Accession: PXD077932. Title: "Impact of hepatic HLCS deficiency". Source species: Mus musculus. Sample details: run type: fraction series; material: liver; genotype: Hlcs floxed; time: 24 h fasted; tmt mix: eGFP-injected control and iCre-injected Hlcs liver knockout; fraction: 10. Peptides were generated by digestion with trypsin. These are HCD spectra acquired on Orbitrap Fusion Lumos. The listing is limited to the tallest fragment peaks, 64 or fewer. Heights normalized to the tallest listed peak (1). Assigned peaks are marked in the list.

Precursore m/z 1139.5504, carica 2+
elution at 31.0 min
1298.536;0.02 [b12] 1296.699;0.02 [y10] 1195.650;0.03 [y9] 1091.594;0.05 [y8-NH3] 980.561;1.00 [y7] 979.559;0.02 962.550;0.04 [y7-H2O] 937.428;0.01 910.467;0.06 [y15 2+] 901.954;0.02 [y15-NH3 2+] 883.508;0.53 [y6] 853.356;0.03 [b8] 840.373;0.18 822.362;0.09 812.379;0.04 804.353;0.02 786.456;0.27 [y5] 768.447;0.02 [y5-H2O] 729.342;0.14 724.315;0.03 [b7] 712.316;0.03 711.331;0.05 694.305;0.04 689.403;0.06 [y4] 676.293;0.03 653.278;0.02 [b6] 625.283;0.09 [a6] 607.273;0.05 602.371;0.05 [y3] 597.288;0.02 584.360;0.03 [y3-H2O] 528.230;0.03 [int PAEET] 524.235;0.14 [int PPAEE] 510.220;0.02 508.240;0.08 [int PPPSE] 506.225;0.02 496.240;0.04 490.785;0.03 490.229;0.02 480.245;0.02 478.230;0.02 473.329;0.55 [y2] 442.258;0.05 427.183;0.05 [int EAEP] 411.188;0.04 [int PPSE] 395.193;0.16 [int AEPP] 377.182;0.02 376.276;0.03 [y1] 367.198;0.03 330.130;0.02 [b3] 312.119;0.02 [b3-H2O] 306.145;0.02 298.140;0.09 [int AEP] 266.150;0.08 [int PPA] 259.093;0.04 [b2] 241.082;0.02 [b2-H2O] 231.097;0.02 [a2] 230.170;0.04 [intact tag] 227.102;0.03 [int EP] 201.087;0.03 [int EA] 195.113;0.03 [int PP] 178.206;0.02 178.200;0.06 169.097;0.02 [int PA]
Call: EEAEPPAEETSQPPPSEPK[+229.1629]
ID confidence: high
PTMs: a TMT 6/10/11-plex tag on K19 | Matched intensity: 78% | Cleavages seen: 15 of 18